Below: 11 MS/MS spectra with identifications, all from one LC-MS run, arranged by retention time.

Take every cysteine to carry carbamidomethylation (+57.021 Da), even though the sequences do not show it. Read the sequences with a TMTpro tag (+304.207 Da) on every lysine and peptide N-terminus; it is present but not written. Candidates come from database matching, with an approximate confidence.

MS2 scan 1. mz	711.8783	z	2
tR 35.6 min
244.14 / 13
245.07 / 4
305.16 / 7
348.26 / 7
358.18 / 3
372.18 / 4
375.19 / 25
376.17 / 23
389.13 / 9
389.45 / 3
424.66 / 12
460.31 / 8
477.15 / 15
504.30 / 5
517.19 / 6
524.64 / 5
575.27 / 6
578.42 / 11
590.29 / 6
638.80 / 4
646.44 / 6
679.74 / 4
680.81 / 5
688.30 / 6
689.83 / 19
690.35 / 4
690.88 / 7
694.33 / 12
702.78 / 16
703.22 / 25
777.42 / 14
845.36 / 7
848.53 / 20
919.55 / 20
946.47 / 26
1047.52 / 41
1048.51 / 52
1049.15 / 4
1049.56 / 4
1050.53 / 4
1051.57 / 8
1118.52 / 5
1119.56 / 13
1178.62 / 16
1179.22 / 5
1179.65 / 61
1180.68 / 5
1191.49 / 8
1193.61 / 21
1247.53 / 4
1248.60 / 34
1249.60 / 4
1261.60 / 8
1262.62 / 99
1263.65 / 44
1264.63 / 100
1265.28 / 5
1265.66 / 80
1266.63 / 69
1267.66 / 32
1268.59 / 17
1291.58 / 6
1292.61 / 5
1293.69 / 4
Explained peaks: 375.19 -> y3, 504.30 -> y4, 575.27 -> y5, 646.44 -> y6, 845.36 -> y8, 946.47 -> y9, 1047.52 -> y10, 477.15 -> b2, 578.42 -> b3, 777.42 -> b5, 848.53 -> b6, 919.55 -> b7, 1048.51 -> b8, 1119.56 -> b9, 1248.60 -> b10, 358.18 -> y3-NH3, 688.30 -> b4-H2O, 348.26 -> a1, 702.78 -> precursor-H2O^2+, 1249.60 -> b10 13C
Likeliest peptide: ATTQAAAEAER (secure)

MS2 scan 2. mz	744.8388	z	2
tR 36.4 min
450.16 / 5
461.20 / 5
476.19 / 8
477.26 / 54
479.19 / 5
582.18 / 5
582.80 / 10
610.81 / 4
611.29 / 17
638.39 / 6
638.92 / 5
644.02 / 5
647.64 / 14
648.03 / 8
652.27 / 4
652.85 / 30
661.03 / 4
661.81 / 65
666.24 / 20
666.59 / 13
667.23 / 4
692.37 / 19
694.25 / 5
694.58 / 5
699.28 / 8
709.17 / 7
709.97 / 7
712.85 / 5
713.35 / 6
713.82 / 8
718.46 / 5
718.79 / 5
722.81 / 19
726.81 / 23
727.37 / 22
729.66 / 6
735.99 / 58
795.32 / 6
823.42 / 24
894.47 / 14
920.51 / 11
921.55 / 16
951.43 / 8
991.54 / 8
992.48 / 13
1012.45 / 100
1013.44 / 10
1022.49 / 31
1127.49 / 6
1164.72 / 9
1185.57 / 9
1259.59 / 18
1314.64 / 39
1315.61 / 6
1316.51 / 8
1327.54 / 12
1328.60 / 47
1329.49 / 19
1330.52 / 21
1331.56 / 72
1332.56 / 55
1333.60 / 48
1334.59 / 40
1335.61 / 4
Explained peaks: 1012.45 -> y9, 1127.49 -> y10, 477.26 -> b2, 694.25 -> b4, 823.42 -> b5, 894.47 -> b6, 951.43 -> b7, 1022.49 -> b8, 1185.57 -> b9, 1314.64 -> b10, 450.16 -> y3-NH3, 666.24 -> y6 or a4, 735.99 -> precursor-H2O^2+, 1013.44 -> y9 13C, 1315.61 -> b10 13C
Likeliest peptide: GDGCEAGAYER (secure)

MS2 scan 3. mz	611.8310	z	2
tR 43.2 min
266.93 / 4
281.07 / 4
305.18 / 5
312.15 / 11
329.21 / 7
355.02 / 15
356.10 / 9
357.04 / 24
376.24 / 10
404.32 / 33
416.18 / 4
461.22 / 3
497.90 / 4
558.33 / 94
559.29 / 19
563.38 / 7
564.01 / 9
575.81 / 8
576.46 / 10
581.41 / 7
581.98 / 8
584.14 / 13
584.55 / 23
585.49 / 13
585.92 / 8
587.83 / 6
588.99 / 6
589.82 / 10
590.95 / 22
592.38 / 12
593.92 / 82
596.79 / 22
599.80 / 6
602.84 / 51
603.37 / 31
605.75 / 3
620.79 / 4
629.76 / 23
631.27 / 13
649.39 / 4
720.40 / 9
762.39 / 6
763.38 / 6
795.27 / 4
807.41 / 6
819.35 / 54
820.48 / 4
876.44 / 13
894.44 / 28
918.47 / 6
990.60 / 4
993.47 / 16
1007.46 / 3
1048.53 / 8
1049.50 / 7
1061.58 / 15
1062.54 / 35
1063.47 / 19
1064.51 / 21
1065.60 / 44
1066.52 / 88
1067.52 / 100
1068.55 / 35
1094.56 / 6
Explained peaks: 329.21 -> y3, 416.18 -> y4, 762.39 -> y8, 819.35 -> y9, 404.32 -> b1, 461.22 -> b2, 592.38 -> b3, 649.39 -> b4, 720.40 -> b5, 807.41 -> b6, 894.44 -> b7, 1048.53 -> b9, 312.15 -> y3-NH3, 876.44 -> b7-H2O, 376.24 -> a1, 631.27 -> y7 or b4-H2O, 602.84 -> precursor-H2O^2+, 820.48 -> y9 13C, 1049.50 -> b9 13C
Likeliest peptide: VGMGASSPGR (secure)

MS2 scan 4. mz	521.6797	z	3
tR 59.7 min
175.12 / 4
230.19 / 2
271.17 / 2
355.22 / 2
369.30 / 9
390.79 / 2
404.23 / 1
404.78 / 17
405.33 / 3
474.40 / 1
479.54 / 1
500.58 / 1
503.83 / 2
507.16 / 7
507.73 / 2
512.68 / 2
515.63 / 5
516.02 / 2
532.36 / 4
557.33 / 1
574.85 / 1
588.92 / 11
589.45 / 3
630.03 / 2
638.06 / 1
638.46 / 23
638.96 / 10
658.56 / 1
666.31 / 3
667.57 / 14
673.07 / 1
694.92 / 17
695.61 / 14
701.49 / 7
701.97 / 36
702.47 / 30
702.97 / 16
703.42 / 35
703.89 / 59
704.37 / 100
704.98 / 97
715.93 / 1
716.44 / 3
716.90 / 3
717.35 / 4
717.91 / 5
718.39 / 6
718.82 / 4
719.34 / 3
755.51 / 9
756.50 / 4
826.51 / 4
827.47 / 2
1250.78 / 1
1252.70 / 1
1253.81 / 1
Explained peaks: 175.12 -> y1, 557.33 -> y5, 755.51 -> y7, 826.51 -> y8, 503.83 -> b4^2+, 532.36 -> b5^2+, 588.92 -> b6^2+, 638.46 -> b7^2+, 694.92 -> b8^2+, 271.17 -> y2-NH3, 404.78 -> b2^2+ or y8-H2O^2+, 756.50 -> y7 13C, 827.47 -> y8 13C
Likeliest peptide: KAPTGLVLR (probable)

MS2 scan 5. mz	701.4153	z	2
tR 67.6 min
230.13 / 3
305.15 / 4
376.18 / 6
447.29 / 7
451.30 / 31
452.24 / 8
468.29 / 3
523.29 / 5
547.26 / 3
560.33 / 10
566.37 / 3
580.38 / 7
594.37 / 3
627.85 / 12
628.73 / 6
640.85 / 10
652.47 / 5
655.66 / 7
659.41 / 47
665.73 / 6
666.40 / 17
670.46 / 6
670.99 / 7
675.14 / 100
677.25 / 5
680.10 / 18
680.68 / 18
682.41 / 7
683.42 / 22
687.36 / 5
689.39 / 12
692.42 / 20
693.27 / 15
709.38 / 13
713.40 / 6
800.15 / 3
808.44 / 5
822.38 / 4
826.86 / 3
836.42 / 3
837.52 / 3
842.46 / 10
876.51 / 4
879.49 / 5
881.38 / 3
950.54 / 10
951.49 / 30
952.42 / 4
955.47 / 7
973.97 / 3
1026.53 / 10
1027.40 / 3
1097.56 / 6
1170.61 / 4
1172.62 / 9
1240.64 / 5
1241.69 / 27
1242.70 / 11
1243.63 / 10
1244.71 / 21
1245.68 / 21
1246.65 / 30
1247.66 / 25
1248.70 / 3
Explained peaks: 451.30 -> y1, 566.37 -> y2, 713.40 -> y3, 842.46 -> y4, 955.47 -> y5, 1026.53 -> y6, 376.18 -> b1, 447.29 -> b2, 560.33 -> b3, 689.39 -> b4, 836.42 -> b5, 951.49 -> b6, 808.44 -> a5, 692.42 -> precursor-H2O^2+, 452.24 -> y1 13C, 952.42 -> b6 13C, 1027.40 -> y6 13C
Likeliest peptide: AAIEFDK (secure)

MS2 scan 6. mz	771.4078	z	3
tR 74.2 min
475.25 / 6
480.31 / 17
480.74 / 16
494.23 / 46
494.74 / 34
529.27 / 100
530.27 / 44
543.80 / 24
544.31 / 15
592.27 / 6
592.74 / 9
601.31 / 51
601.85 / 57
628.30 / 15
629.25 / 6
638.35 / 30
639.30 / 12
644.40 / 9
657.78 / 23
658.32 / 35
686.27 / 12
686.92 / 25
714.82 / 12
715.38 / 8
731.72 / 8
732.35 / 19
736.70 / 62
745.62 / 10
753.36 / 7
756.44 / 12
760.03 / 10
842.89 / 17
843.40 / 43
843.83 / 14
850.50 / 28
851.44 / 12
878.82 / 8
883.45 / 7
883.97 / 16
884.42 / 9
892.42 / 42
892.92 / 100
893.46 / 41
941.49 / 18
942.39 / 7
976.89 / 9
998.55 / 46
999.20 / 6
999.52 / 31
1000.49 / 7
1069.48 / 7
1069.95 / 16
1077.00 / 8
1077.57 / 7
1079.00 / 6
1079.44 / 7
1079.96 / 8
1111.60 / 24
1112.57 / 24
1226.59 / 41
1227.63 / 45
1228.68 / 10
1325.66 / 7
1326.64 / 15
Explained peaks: 529.27 -> y4, 628.30 -> y5, 756.44 -> y6, 884.42 -> y7, 941.49 -> y8, 998.55 -> y9, 1111.60 -> y10, 1226.59 -> y11, 1325.66 -> y12, 732.35 -> y13^2+, 475.25 -> b2, 638.35 -> b3, 850.50 -> b5, 494.23 -> b6^2+, 543.80 -> b7^2+, 601.31 -> b8^2+, 658.32 -> b9^2+, 686.27 -> b10^2+, 714.82 -> b11^2+, 843.40 -> b13^2+, 892.92 -> b14^2+, 976.89 -> b16^2+, 1069.95 -> b17^2+, 883.45 -> b14-H2O^2+, 530.27 -> y4 13C, 629.25 -> y5 13C, 639.30 -> b3 13C, 851.44 -> b5 13C, 942.39 -> y8 13C
Likeliest peptide: GIYPDHVDLGGQQVPAWR (secure)

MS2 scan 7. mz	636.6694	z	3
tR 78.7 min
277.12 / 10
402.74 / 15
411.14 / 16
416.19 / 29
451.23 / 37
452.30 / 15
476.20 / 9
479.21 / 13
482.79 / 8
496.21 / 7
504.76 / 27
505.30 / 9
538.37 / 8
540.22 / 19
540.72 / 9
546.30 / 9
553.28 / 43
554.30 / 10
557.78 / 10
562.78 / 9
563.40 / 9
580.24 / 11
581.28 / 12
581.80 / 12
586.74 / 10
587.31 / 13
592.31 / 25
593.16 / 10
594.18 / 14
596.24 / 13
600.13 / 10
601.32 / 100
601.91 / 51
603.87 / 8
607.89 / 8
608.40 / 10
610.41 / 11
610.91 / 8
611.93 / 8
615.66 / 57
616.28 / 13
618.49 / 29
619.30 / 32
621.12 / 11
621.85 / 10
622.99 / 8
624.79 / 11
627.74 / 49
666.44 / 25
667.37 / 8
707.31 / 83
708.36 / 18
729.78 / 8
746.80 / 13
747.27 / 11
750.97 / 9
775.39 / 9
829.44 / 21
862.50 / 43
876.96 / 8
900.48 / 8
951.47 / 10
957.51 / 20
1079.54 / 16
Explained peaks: 416.19 -> y4, 553.28 -> y5, 666.44 -> y6, 829.44 -> y7, 900.48 -> y8, 451.23 -> y8^2+, 957.51 -> y9, 479.21 -> y9^2+, 601.32 -> y11^2+, 482.79 -> y13^3+, 592.31 -> b3, 707.31 -> b4, 951.47 -> b6, 504.76 -> b7^2+, 1079.54 -> b8, 540.22 -> b8^2+, 621.85 -> b9^2+, 746.80 -> b11^2+, 775.39 -> b12^2+, 277.12 -> y5^2+ or y7^3+, 554.30 -> y5 13C, 593.16 -> b3 13C, 667.37 -> y6 13C, 708.36 -> b4 13C
Likeliest peptide: TGEDPFGAYLHGALR (secure)

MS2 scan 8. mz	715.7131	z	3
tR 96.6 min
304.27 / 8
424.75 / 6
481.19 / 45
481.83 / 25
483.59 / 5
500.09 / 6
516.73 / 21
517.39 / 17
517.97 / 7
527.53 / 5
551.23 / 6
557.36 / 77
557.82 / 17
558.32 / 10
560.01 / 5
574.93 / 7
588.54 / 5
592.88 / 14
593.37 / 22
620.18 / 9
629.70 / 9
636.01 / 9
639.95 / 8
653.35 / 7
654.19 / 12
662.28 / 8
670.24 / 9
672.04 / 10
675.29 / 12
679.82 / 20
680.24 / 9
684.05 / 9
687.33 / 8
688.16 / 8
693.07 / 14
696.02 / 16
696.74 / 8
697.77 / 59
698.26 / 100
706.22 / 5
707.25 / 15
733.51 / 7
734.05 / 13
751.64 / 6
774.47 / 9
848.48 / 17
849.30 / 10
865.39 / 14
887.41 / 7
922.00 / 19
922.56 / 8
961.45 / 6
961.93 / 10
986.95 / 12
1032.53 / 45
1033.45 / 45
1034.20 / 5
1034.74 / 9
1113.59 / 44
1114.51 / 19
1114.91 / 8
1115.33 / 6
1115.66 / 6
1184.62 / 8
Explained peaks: 304.27 -> y2, 675.29 -> y5, 774.47 -> y6, 887.41 -> y7, 1113.59 -> y9, 557.36 -> y9^2+, 1184.62 -> y10, 592.88 -> y10^2+, 848.48 -> b5, 961.45 -> b6, 481.19 -> b6^2+, 1032.53 -> b7, 629.70 -> b9^2+, 865.39 -> b13^2+, 849.30 -> b5 13C, 1114.51 -> y9 13C
Likeliest peptide: ELEDGLAPELVEELER (probable)

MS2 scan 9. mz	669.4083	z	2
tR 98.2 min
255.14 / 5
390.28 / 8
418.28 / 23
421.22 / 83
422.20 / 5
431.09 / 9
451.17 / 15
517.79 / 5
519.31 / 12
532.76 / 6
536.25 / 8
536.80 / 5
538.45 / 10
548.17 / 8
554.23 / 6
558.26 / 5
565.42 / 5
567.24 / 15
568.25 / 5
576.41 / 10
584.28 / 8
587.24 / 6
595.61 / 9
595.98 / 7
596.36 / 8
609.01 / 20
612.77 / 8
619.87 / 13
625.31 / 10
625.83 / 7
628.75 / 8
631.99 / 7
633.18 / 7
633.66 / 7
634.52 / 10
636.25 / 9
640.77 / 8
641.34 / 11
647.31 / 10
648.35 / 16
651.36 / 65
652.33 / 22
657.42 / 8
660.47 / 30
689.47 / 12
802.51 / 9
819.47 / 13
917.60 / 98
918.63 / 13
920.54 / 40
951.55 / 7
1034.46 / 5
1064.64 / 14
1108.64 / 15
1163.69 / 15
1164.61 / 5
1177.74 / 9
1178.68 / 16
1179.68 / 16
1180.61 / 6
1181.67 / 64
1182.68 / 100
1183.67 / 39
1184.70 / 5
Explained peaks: 819.47 -> y7, 920.54 -> y8, 418.28 -> b1, 519.31 -> b2, 576.41 -> b3, 951.55 -> b6, 1064.64 -> b7, 1163.69 -> b8, 802.51 -> y7-NH3, 558.26 -> b3-H2O, 390.28 -> a1, 660.47 -> precursor-H2O^2+, 1164.61 -> b8 13C
Likeliest peptide: ITGFLDLVR (probable)

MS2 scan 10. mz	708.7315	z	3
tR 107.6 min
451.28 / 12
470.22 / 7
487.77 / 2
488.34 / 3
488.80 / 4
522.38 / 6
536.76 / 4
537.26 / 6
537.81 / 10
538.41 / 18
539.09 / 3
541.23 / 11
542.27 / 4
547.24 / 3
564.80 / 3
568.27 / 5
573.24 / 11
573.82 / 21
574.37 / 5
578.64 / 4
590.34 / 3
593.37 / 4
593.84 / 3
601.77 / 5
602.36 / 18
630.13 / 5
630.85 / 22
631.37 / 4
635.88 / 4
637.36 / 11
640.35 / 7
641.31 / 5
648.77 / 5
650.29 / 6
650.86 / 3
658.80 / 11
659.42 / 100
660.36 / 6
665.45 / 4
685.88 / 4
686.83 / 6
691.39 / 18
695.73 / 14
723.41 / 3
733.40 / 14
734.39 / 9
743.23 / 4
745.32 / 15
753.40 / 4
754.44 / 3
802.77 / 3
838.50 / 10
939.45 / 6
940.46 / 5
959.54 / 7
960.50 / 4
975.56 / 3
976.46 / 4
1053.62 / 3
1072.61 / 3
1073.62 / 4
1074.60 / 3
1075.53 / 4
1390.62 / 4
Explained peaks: 541.23 -> y5, 640.35 -> y6, 753.40 -> y7, 939.45 -> y9, 547.24 -> b2, 733.40 -> b3, 959.54 -> b5, 1072.61 -> b6, 650.86 -> b8^2+, 975.56 -> b15^2+, 542.27 -> y5 13C, 754.44 -> y7 13C, 940.46 -> y9 13C, 960.50 -> b5 13C
Likeliest peptide: ELWPELIDALVAHTGR (probable)

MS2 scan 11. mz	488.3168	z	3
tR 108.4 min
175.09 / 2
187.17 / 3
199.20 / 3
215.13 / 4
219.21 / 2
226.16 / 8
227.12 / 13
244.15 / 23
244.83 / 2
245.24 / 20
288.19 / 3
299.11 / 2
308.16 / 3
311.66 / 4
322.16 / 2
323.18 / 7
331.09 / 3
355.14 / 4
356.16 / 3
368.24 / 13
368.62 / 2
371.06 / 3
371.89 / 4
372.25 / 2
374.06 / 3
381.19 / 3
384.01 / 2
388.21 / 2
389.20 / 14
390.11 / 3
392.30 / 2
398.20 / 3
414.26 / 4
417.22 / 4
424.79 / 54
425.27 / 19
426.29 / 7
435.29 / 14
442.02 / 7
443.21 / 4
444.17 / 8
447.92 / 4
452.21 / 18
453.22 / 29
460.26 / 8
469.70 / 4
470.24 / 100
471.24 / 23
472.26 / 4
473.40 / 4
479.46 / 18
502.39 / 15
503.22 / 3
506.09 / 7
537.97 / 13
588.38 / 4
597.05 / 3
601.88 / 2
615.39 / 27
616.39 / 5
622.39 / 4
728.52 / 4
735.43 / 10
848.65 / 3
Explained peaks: 175.09 -> y1, 288.19 -> y2, 389.20 -> y3, 502.39 -> y4, 615.39 -> y5, 728.52 -> y6, 622.39 -> b3, 735.43 -> b4, 368.24 -> b4^2+, 848.65 -> b5, 424.79 -> b5^2+, 537.97 -> b7^2+, 390.11 -> y3 13C, 503.22 -> y4 13C, 616.39 -> y5 13C
Likeliest peptide: VAM(+15.99)LLLLTLR (probable)

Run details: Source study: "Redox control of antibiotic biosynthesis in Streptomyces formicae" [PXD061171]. Taxon: Streptomyces formicae. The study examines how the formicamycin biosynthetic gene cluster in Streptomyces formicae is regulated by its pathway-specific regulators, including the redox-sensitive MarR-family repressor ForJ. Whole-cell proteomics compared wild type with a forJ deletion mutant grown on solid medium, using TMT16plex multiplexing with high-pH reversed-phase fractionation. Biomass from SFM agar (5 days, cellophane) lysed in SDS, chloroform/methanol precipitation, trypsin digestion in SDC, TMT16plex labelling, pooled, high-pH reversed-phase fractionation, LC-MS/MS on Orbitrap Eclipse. The sample: material: whole-cell biomass; medium: SFM agar; time: 5 days growth. The proteins had been digested by trypsin. Run on Orbitrap Eclipse, fragmented with CID. Fragment m/z values are accurate only to about 0.5.